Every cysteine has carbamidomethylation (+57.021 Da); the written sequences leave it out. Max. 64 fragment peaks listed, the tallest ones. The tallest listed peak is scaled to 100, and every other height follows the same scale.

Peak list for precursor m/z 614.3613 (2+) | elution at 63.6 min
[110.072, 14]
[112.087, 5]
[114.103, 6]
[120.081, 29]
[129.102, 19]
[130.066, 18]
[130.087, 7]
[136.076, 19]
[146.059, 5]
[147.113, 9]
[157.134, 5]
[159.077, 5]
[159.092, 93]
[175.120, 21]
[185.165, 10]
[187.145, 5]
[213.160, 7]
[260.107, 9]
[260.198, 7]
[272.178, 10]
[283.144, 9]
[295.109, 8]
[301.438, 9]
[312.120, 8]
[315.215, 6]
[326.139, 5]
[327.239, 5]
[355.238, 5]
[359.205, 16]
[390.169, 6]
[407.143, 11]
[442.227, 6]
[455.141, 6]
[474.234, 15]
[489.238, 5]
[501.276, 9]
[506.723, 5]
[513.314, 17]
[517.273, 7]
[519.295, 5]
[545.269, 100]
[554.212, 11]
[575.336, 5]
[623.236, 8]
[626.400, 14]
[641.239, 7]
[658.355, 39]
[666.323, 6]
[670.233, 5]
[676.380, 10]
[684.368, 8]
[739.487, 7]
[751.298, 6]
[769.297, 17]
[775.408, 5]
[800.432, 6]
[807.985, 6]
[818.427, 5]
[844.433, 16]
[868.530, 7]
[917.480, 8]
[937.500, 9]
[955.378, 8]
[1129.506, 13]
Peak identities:
ion	m/z
y1	175.120
y5	513.314
y6	626.400
y7	739.487
y8	868.530
b2	213.160
b4	489.238
a2	185.165
immonium R-NH3	112.087
Peptide: LVM[Oxidation]ELLPAGLR (prob. 0.90)
Mods: oxidation on M3
Chemical formula: C55H98N14O15S
Theoretical neutral mass: 1226.7057 Da
Precursor error: +1.9 ppm
Intensity explained: 12%
Protein match: Sodium/myo-inositol cotransporter 2 (slc5a11, Q5U3A9)
Organism: Danio rerio
Precursor neutral mass: 1226.708 Da
Order taken from the database: L1-V2, P7-L10

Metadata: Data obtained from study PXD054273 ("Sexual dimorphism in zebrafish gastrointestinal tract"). Species sampled: Danio rerio. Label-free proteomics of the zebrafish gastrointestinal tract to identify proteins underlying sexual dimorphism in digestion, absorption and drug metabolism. Enzyme: trypsin. Tandem mass spectra were obtained on Q Exactive HF by means of HCD fragmentation.